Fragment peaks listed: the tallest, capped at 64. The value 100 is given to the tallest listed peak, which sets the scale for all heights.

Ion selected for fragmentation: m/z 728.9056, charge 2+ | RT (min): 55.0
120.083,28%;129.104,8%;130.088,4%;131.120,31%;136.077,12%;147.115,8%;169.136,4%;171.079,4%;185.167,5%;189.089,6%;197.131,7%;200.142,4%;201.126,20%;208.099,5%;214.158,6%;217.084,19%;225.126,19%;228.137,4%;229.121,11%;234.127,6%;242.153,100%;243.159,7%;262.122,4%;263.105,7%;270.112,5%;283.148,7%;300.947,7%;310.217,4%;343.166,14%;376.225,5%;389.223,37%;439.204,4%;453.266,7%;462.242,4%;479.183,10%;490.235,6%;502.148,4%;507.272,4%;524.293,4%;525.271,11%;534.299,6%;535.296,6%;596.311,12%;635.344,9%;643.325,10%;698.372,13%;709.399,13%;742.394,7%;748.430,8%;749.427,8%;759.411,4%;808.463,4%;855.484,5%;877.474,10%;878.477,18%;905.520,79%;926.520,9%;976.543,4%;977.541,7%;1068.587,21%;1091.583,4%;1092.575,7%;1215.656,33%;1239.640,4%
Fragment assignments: 147.115: y(1), 525.271: y(5), 596.311: y(6), 709.399: y(7), 808.463: y(8), 905.520: y(9), 453.266: y(9)^2+, 1068.587: y(10), 1215.656: y(11), 242.153: b(2), 389.223: b(3), 129.104: y(1)-H2O, 130.088: y(1)-NH3, 225.126: b(2)-NH3, 214.158: a(2), 169.136: PV-CO internal, 197.131: PV internal, 310.217: PVL internal, 439.204: QFY internal, 120.083: imm F, 136.077: imm Y
Sequence: LQFYPVLAGSAYK (0.99)
PTMs: none | Bonds covered: 8 of 12 | Termini: one end was not made by the enzyme

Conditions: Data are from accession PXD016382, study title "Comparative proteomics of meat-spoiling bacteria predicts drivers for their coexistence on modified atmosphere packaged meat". Recorded for this sample: material: bacterial cells; medium: meat simulation medium; time: exponential growth phase. Protease: trypsin. The mass spectrometer used was Q Exactive HF-X, with HCD as the fragmentation method.